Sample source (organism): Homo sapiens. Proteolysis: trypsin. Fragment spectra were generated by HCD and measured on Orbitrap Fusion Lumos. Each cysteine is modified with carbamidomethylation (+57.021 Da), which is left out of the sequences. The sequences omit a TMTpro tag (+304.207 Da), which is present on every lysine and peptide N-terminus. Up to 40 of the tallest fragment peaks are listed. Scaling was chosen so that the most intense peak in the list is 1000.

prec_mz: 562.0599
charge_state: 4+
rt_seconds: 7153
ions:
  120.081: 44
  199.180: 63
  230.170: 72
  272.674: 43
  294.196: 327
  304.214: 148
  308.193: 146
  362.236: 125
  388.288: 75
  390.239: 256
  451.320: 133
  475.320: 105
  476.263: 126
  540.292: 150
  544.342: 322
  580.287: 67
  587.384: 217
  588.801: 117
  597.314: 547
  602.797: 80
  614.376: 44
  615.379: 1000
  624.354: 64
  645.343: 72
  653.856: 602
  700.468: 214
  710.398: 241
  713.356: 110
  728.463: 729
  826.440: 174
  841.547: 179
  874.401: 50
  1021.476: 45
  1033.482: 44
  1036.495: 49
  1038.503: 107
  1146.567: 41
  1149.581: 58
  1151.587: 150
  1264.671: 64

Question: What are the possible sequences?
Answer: {"GIS(ph)ALLLNQGDGDRK": 0.99}

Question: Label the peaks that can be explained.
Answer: y2^2 at 304.21, b1 at 362.24, y4^2 at 390.24, y1 at 451.32, b2 at 475.32, y6^2 at 476.26, y7^2 at 540.29, b3-H3PO4 at 544.34, y8-NH3^2 at 588.80, y8^2 at 597.31, b4-H3PO4 at 615.38, y9-NH3^2 at 645.34, y9^2 at 653.86, y10^2 at 710.40, b4 at 713.36, b5-H3PO4 at 728.46, b5 at 826.44, b6-H3PO4 at 841.55

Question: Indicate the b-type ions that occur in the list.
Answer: b1, b2, b4 and b5.

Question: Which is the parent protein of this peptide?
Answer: Sodium/calcium exchanger 2 (SLC8A2, Q9UPR5), residues 620 to 634.